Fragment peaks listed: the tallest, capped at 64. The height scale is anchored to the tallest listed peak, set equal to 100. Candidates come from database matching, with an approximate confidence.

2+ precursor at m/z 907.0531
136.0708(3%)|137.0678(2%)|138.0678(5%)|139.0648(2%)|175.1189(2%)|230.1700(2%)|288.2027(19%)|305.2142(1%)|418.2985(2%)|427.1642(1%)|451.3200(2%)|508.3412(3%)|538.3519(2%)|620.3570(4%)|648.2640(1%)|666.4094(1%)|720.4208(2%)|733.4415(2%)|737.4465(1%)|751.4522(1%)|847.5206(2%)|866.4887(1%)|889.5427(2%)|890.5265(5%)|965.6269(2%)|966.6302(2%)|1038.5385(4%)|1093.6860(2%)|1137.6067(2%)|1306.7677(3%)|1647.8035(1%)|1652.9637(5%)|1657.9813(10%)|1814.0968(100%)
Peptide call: [TMTpro]-LK[TMTpro]DQPDGK[TMTpro] 0.90
PTMs: a TMTpro tag on the N-terminus, a TMTpro tag on K2 and a TMTpro tag on K8
Monoisotopic mass: 1812.0927 Da
Error: -0.6 ppm
Matched intensity: 8%
Backbone bonds with an ion: 5 of 7
Peak labels:
508.3412,y2
966.6302,b3+i
965.6269,b3
418.2985,b1
720.4208,y4
1093.6860,b4
451.3200,y1
305.2142,intact tag

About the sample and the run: Species of origin: Python bivittatus. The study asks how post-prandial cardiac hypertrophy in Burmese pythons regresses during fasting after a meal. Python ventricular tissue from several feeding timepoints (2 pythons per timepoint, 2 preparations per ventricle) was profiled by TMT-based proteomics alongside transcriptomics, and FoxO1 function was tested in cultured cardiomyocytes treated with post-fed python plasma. Conditions of this sample: material: heart ventricle tissue; mixed: pooled feeding timepoints (TMT multiplex). Proteins were proteolysed with trypsin. Run on Q Exactive HF-X. Processing: isotope clusters collapsed and converted to charge 1; other peaks left as measured.